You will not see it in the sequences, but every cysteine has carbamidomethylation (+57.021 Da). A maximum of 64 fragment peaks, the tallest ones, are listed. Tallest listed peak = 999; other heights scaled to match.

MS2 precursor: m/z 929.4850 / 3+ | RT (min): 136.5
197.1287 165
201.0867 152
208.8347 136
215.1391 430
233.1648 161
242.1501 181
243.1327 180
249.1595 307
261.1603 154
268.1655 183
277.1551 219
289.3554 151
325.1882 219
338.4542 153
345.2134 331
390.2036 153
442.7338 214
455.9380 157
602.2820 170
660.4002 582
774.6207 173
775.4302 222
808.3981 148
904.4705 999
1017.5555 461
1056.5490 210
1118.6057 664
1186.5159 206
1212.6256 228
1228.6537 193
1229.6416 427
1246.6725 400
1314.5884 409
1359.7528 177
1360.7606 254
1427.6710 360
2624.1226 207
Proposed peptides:
1) YLAALHENCNQLIQTIEDTGTILR 0.90
Formula: C120H196N34O40S; Calculated monoisotopic mass: 2785.4069 Da; Error: +9.4 ppm; Matched intensity: 67%; Bonds covered: 10 of 23
Peak assignments: 904.4705: y8, 1118.6057: y10, 660.4002: y6, 1017.5555: y9, 215.1391: internal TI, 1229.6416: y11-NH3, 1314.5884: b11, 1246.6725: y11, 1427.6710: b12, 249.1595: a2, 1360.7606: y12 13C, 775.4302: y7, 277.1551: b2, 1186.5159: b10, 1228.6537: y11-H2O, 242.1501: internal QL, 243.1327: internal IE, 1359.7528: y12, 197.1287: internal TI-H2O

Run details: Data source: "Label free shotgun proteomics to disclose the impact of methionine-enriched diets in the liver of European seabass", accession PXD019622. The sample was sourced from Dicentrarchus labrax. Sample details: material: liver; time: 85 days of feeding. Digestion protease: trypsin. Note that the instrument was Q Exactive.